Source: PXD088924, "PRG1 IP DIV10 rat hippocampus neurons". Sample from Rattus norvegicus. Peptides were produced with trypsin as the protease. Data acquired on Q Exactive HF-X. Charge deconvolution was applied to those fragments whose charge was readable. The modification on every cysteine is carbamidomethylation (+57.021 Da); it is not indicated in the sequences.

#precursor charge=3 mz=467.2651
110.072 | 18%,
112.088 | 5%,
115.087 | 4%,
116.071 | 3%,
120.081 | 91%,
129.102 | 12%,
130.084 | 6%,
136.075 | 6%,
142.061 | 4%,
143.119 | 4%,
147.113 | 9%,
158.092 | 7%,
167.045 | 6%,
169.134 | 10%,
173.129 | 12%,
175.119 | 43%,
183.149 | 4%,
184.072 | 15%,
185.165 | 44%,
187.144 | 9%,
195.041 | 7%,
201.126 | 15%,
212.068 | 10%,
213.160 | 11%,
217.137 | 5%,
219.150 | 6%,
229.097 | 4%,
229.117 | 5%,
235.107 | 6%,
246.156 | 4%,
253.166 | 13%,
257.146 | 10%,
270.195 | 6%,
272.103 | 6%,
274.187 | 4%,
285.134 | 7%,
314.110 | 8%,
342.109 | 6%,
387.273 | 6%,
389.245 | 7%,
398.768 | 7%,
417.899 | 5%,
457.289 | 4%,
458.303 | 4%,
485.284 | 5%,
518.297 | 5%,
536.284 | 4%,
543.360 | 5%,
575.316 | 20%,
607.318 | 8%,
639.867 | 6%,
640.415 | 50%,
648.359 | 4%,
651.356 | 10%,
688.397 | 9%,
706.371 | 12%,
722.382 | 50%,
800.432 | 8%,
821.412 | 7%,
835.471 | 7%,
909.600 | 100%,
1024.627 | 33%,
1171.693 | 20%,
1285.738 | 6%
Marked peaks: 175.119 [y1], 274.187 [y2], 387.273 [y3], 543.360 [y5], 640.415 [y6], 909.600 [y8], 1024.627 [y9], 1171.693 [y10], 1285.738 [y11], 229.097 [b2], 158.092 [y1-NH3], 212.068 [b2-NH3], 185.165 [internal-VI-CO], 213.160 [internal-VI], 229.117 [internal-DL], 270.195 [internal-LR], 112.088 [immonium R-NH3], 120.081 [immonium F]
Peptide matches:
  NNFDLRPGVIVR, probability 99%
Theoretical neutral mass: 1398.7732 Da
Explained intensity: 53%
Bond coverage: 9 of 11
Observed mass: 1398.773 Da